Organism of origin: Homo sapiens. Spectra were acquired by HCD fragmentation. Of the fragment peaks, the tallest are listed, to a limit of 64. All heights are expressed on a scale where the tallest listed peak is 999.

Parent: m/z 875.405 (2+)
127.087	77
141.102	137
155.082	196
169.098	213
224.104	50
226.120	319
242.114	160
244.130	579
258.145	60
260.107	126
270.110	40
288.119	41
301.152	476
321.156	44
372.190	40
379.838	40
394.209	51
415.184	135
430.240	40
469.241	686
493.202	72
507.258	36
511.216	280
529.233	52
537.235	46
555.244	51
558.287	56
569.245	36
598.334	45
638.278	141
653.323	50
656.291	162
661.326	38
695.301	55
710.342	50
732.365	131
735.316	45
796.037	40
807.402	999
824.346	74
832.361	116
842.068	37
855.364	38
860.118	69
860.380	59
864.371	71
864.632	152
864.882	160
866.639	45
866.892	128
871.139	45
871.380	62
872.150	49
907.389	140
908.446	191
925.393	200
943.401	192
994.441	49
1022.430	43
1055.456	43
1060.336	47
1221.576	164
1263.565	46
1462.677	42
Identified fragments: 244.130 y3 +PAG, 301.152 y4 +G, 372.190 y5 +A, 469.241 y6 +P, 653.323 y8 +PS, 710.342 y9 +G, 807.402 y10 +P, 908.446 y11 +T, 1221.576 y14 +PSE, 1462.677 y17 +PGS, 288.119 b3 +EGT, 529.233 b6 +PGS, 943.401 b10, 226.120 y3-H2O, 270.110 b3-H2O, 511.216 b6-H2O, 695.301 b8-H2O, 824.346 b9-H2O, 925.393 b10-H2O, 1022.430 b11-H2O, 1263.565 b14-H2O, 866.892 prec-NH3++, 127.087 internal PG-CO, 141.102 internal PA-CO, 155.082 internal PG, 169.098 internal PA, 224.104 internal PGS-H2O, 242.114 internal PGS, 394.209 internal PAGPA, 415.184 internal PSET, 507.258 internal PGPSPA, 555.244 internal PGSPSE
Best match: EGTPGSPSETPGPSPAGPAG
How sure: near certain, 99%
Modified residues: none | Chemical formula: C73H112N20O30 | Monoisotopic mass: 1748.7853 Da | From protein: Opioid growth factor receptor (OGFR, Q9NZT2) | Residues: 512-531 | Protein's organism: Homo sapiens